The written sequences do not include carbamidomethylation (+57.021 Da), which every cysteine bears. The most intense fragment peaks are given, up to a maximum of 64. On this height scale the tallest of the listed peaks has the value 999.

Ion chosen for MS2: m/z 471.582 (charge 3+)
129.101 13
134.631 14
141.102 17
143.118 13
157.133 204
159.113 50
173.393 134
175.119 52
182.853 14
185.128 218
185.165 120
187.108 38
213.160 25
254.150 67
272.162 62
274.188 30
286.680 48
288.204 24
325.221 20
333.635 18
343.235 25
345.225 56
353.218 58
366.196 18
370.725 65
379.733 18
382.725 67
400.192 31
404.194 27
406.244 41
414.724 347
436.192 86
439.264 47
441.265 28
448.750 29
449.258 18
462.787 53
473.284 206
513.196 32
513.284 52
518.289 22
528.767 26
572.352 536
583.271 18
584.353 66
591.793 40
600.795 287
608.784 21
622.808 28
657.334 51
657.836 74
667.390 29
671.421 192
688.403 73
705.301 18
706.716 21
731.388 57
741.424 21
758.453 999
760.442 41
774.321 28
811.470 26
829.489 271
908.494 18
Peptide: VIGSCHAGLTQ(deam)LR
Chance of being right: 85%
Modified residues: deamidation on Q11
Calculated monoisotopic mass: 1411.7242 Da
Intensity explained: 15%
Protein: Exodeoxyribonuclease 7 large subunit (xseA, A0A0D8FT59)
Residues: 314-326
Taxon: Ferrimicrobium acidiphilum
Order not shown by the fragments: G3-S4, H6-A7, G8-L9, T10-Q11
Fragment ions: y1 = 175.119 | a2 = 185.165 | b2 = 213.160 | y2 = 288.204 | y8++ = 448.750 | y4 = 518.289 | y9++ = 528.767 | y11-H2O++ = 591.793 | y11++ = 600.795 | y12++ = 657.334 | y12++ iso1 = 657.836 | y6 = 688.403 | y7-H2O = 741.424

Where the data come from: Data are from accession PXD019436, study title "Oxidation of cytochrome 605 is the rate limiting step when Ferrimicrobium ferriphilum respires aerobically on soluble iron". Species of origin: Ferrimicrobium acidiphilum DSM 19497. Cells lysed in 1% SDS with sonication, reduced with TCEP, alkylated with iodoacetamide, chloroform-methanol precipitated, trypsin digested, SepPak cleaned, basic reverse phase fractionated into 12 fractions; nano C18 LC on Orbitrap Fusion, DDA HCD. Conditions of this sample: run type: fraction series; strain: DSM 19497; material: cells; fraction: basic reverse phase fraction 10. The proteins had been digested by trypsin. Recorded with HCD fragmentation (instrument: Orbitrap Fusion).